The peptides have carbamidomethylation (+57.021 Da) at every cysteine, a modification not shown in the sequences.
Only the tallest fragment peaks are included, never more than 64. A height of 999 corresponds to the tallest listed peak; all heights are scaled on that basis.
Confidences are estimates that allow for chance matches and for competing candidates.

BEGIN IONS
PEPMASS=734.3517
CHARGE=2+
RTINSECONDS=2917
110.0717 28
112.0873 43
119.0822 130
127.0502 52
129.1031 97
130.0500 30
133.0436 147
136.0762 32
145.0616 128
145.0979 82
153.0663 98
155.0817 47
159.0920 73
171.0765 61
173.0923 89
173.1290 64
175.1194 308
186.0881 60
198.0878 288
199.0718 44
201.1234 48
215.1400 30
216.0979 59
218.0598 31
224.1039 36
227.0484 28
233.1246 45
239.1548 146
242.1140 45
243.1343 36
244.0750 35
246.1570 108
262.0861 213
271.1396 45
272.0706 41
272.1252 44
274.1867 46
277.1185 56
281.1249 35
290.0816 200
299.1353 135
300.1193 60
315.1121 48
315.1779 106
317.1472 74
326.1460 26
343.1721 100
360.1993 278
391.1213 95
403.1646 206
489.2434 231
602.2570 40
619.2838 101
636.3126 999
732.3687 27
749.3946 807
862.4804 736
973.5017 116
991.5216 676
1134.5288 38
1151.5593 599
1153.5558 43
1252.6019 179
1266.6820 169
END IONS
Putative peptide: GSATCELIFENAR - near certain
Modifications: only the fixed ones; Elemental formula: C61H98N18O22S; Calculated monoisotopic mass: 1466.6824 Da; Share of listed intensity explained: 80%; Bond coverage: 11 of 12; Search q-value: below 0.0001; Observed mass: 1466.689 Da; Order not fixed by the main ion series: G1-S2
Peaks accounted for:
y5: 636.31
y6: 749.39
y7: 862.48
y8: 991.52
y9: 1151.56
y1: 175.12
b3-H2O: 198.09
y3: 360.20
y4: 489.24
internal TC: 262.09
internal CEL: 403.16
internal CE: 290.08
y10: 1252.60
imm C(cam): 133.04
b4-H2O: 299.14
b2: 145.06
y8-H2O: 973.50
y2: 246.16
y5-NH3: 619.28
y3-NH3: 343.17
internal AT: 173.09
internal AT-CO: 145.10
b4: 317.15
internal NA: 186.09
b3: 216.10
internal FE: 277.12
b2-H2O: 127.05
internal AT-H2O: 155.08
imm R-NH3: 112.09
internal CE-H2O: 272.07
y9-NH3: 1134.53
internal EL: 243.13
internal TC-H2O: 244.08
internal EL-CO: 215.14
y6-NH3: 732.37

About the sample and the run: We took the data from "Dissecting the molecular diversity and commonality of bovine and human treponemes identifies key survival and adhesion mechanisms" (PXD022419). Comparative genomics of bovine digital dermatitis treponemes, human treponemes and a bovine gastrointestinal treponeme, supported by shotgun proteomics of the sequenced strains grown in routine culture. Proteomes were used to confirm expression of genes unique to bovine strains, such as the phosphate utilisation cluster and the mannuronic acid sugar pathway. Recorded for this sample: material: cell pellet. Digestion protease: trypsin. Tandem mass spectra were obtained on Q Exactive.